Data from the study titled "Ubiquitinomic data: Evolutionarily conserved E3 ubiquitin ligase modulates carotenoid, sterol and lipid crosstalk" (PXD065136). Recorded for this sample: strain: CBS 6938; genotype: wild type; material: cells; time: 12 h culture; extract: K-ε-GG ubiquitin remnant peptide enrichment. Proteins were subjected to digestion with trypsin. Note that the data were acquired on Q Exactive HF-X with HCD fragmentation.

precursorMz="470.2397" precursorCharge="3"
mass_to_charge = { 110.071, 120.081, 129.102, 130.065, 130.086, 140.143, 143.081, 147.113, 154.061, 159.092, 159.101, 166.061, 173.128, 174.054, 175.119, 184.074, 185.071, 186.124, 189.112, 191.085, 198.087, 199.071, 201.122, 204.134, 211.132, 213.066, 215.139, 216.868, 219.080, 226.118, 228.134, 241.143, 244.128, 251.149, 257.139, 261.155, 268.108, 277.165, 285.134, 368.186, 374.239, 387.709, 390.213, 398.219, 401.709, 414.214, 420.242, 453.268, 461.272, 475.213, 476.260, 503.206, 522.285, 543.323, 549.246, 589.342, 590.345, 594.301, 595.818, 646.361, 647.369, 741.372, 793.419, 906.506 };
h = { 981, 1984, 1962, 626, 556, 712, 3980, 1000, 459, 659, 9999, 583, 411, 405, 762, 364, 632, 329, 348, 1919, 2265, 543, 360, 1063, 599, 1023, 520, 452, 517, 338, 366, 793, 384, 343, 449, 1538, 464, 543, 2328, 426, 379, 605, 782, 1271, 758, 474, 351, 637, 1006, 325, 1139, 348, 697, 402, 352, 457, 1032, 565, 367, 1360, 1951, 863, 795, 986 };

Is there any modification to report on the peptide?
Nope.

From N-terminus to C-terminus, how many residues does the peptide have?
Number of residues: 12.

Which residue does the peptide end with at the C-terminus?
Lysine [K].

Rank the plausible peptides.
- SMFHLFGQSINK, probability 0.99

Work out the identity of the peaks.
ion	m/z
immonium F	120.081
y1-H2O	129.102
a2	191.085
y2	261.155
int. FHL	398.219
y4	461.272
y1	147.113
y8	906.506
immonium H	110.071
y7	793.419
y9(2+)	522.285
y1-NH3	130.086
b2	219.080
y2-NH3	244.128
y3	374.239
y10(2+)	595.818
b4	503.206
a4	475.213

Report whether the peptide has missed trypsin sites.
Missed sites: 0.

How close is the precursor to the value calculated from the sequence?
Theoretical m/z = 470.2396, thus error = +0.3 ppm.